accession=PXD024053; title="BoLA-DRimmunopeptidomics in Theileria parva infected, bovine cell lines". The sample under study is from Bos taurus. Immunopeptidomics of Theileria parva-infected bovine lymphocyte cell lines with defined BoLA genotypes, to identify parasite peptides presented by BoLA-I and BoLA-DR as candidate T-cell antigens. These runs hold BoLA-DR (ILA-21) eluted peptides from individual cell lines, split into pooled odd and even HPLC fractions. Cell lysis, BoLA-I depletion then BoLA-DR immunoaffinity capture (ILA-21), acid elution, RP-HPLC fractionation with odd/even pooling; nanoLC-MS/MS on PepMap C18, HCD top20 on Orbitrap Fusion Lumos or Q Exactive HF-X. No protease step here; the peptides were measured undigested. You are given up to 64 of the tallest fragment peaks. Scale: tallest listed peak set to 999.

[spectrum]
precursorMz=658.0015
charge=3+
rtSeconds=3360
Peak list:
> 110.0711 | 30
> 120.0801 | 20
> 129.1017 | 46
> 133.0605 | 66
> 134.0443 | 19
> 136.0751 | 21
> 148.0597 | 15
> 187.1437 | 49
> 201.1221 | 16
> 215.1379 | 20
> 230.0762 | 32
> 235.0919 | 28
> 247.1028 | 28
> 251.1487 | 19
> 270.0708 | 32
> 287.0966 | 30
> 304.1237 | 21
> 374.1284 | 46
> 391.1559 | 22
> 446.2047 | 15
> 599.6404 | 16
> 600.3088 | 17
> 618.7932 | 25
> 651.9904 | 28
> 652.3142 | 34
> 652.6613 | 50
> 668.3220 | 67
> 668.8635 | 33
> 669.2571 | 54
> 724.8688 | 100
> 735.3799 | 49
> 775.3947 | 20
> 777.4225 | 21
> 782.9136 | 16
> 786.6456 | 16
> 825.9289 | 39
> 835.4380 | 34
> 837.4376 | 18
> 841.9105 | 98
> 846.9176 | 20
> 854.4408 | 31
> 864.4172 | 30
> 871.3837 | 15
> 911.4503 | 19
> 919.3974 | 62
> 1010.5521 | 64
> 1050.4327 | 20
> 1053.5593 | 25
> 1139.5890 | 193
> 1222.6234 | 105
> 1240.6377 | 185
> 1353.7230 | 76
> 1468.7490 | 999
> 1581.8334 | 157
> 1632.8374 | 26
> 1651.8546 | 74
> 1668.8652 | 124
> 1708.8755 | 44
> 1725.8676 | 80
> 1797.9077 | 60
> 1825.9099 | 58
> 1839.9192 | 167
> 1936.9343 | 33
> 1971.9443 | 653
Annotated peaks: y1 +N (133.0605), y2 +N (247.1028), y3 +G (304.1237), y4 +S (391.1559), b2 +HL (251.1487), b8 (1010.5521), b9 +E (1139.5890), b10 +T (1240.6377), b11 +L (1353.7230), b12 +D (1468.7490), b13 +L (1581.8334), b14 +S (1668.8652), b16 +GN (1839.9192), y2-NH3 (230.0762), y3-NH3 (287.0966), y4-NH3 (374.1284), b10-H2O (1222.6234), b13-NH3^2 (782.9136), b14-H2O^2 (825.9289), b15-H2O^2 (854.4408), prec-H2O^3 (651.9904), internal TL-CO (187.1437), internal SL (201.1221), internal TL (215.1379), immonium H (110.0711), immonium F (120.0801)
Match: HLRQFQSLETLDLSGNN
Probability: 99%
Monoisotopic mass: 1970.9810 Da | Mass error: +0.8 ppm | From protein: Leucine rich repeats and immunoglobulin like domains 3 (LRIG3, A0AAA9SF70) | Protein positions: 263-279 | Precursor neutral mass: 1970.983 Da | Order not fixed by the main ion series: H1-L2, R3-L8